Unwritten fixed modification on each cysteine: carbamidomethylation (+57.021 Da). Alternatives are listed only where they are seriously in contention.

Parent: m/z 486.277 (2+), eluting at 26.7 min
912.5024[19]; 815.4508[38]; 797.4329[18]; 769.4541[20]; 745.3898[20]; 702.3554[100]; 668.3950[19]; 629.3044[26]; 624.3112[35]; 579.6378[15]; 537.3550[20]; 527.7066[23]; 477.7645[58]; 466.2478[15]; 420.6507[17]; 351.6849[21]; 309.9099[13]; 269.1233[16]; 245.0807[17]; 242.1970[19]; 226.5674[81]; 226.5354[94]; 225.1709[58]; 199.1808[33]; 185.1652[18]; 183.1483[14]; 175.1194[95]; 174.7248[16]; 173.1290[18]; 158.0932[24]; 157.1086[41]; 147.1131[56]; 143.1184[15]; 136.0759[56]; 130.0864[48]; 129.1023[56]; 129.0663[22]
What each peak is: 175.1194 (y1), 702.3554 (y6), 351.6849 (y6++), 815.4508 (y7), 537.3550 (b5), 668.3950 (b6), 797.4329 (b7), 157.1086 (y1-H2O), 158.0932 (y1-NH3), 242.1970 (a2), 477.7645 (precursor-NH3++)
Candidates, best first:
1. RIPGLMER - near certain
Chemical formula: C41H74N14O11S | Calculated monoisotopic mass: 970.5382 Da | Bonds covered: 5 of 7 | Protein match: 3-hydroxyisobutyryl-CoA hydrolase (FOMPIDRAFT_126076, S8FBQ0) | Residues the ladder does not order: P3-L5

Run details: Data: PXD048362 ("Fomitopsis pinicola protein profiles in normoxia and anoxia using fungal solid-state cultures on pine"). The biological material was derived from Fomitopsis pinicola. Digest: trypsin. Instrument of acquisition: Orbitrap Exploris 480.